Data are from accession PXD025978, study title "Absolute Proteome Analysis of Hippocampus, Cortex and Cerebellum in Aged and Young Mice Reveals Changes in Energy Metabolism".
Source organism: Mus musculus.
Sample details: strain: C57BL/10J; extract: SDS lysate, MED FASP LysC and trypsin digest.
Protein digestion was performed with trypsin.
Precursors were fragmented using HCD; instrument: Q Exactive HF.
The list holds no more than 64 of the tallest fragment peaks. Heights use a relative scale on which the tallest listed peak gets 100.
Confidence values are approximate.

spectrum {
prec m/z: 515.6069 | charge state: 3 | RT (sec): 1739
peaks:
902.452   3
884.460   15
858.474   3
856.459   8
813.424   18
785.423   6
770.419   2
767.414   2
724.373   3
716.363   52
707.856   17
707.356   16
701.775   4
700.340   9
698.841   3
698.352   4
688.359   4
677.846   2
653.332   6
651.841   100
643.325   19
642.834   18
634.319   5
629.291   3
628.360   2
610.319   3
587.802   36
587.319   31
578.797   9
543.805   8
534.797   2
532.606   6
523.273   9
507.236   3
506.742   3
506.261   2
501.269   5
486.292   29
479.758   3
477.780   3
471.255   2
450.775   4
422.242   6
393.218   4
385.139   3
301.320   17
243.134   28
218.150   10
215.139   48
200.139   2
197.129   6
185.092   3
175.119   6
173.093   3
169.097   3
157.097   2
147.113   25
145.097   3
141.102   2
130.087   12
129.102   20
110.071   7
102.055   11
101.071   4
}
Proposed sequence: LEESDALQEARRK (confidence 99%)
Mods: none; Elemental formula: C63H109N21O24; Calculated monoisotopic mass: 1543.7954 Da; Error: +2.2 ppm; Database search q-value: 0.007; Source protein: Mitochondrial import inner membrane translocase subunit TIM44 (Timm44, O35857); Position in protein: 91-103; Neutral mass: 1543.799 Da
Explained peaks:
* 101.071 = imm Q
* 102.055 = imm E
* 129.102 = y1-H2O
* 130.087 = y1-NH3
* 147.113 = y1
* 215.139 = a2
* 243.134 = b2
* 450.775 = y7(2+)
* 477.780 = y8-NH3(2+)
* 486.292 = y8(2+)
* 534.797 = y9-H2O(2+)
* 543.805 = y9(2+)
* 587.319 = y10(2+)
* 642.834 = y11-H2O(2+)
* 643.325 = y11-NH3(2+)
* 651.841 = y11(2+)
* 707.356 = y12-H2O(2+)
* 707.856 = y12-NH3(2+)
* 716.363 = y12(2+)